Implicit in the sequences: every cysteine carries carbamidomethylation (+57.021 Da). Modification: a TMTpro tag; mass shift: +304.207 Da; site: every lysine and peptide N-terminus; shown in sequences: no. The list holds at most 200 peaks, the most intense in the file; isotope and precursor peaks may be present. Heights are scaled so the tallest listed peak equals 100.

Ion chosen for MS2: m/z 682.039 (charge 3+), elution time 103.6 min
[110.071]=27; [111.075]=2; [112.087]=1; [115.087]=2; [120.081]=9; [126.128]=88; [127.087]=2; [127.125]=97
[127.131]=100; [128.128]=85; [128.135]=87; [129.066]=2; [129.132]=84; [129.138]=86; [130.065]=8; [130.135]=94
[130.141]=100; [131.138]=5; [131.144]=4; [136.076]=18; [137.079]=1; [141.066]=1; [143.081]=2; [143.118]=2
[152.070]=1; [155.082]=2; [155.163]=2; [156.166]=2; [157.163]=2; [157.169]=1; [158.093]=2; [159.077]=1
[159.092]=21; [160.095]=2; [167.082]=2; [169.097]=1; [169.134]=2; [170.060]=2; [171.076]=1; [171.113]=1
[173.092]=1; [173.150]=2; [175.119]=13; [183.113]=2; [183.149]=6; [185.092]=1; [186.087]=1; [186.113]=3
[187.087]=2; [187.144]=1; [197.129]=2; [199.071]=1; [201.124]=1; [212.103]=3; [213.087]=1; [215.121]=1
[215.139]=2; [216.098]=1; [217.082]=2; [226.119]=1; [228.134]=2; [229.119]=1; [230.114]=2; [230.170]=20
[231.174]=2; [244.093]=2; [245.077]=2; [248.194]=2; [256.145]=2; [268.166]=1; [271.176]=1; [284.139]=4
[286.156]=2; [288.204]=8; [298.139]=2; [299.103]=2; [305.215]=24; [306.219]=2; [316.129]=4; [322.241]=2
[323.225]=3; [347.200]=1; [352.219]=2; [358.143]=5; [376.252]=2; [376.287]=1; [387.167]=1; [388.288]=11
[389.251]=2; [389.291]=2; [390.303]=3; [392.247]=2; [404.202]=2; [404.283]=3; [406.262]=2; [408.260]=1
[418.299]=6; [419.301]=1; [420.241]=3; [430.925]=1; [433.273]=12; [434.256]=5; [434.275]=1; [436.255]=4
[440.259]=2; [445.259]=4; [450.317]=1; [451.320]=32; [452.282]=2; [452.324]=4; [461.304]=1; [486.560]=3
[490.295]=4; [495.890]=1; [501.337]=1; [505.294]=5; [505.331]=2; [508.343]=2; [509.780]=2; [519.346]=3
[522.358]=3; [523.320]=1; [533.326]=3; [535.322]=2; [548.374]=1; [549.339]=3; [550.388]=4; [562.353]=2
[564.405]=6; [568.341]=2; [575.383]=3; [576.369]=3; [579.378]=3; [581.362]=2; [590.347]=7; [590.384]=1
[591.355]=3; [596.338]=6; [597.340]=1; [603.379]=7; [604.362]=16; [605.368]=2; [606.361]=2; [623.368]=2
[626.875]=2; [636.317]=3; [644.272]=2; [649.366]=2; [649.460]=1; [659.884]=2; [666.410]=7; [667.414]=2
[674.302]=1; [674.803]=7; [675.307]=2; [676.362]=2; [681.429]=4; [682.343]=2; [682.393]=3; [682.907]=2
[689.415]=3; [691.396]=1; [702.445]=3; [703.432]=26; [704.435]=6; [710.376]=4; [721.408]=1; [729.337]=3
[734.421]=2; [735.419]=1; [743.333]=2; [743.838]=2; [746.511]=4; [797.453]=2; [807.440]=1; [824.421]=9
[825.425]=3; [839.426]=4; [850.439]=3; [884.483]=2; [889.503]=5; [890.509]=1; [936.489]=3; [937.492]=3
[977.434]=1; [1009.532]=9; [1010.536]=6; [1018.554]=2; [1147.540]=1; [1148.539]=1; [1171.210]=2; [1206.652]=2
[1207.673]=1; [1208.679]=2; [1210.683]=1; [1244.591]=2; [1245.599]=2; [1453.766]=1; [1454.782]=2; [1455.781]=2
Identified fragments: tag reporter (127.131), tag reporter (130.141), tag reporter (127.125), tag reporter (130.135), tag reporter (126.128), tag reporter (128.135), tag reporter (129.138), tag reporter (128.128), tag reporter (129.132), y1 (451.320), b4 (703.432), intact tag (305.215), immonium W (159.092), b3 (604.362), y7-NH3 (1009.532), y3 (666.410), b4 M+1 (704.435), y7-NH3 M+1 (1010.536), b5 (889.503), tag reporter (131.138), b1 (434.256), b2 (505.294), tag reporter (131.144), y1 M+1 (452.324), y2 (579.378), a3 (576.369), int. AAS-H2O (212.103), p-NH3+++ (676.362), b3 M+1 (605.368), y2-NH3 (562.353), b6 (1018.554), immonium W M+1 (160.095), intact tag M+1 (306.219), a1 (406.262), y5 (884.483), int. AAS (230.114), y3 M+1 (667.414), y4 (797.453), b5 M+1 (890.509), int. WEA (387.167)
Hits: {"EAVVWEAASMSQK": 0.99}
Calculated mass: 2043.0956 Da; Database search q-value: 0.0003; Protein match: Nucleolar protein 6 (NOL6, Q9H6R4); Protein positions: 599-611; Observed mass: 2043.095 Da

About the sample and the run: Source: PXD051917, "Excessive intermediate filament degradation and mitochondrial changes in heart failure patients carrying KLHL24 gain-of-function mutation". The biological material was derived from Homo sapiens. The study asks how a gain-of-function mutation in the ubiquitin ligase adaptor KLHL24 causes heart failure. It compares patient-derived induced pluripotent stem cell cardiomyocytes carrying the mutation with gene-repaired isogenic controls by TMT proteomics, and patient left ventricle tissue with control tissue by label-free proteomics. Enzymatic digestion was performed using trypsin. Precursors were fragmented using HCD; instrument: Orbitrap Exploris 480.